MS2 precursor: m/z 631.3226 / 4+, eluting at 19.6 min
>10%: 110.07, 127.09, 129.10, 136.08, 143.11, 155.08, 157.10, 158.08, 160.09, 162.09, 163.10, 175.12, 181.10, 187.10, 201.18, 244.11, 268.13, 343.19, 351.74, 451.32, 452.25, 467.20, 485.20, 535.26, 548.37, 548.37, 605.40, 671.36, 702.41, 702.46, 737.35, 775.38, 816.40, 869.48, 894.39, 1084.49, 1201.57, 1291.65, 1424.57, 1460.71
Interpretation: [+304.2054]-M[+15.9949]EEESGTPGVPSGNGAPGPK[+304.2054] [very likely]
Theoretical neutral mass: 2521.2580 Da; Precursor mass error: +1.3 ppm; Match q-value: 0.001; Species: Felis catus; Precursor neutral mass: 2521.261 Da; Order not shown by the fragments: E2-T7, P8-A16
Fragment ions: 351.74 is y4 2+, 451.32 is y1, 452.25 is b1, 548.37 is y2, 605.40 is y3, 702.46 is y4, 775.38 is b4-CH4SO, 1084.49 is b7

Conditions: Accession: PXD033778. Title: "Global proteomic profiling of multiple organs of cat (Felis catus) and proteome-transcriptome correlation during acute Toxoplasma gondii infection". The sample was obtained from Felis catus. Sample details: time: 7 days post-infection. Enzyme: trypsin. These spectra were measured on TripleTOF 5600.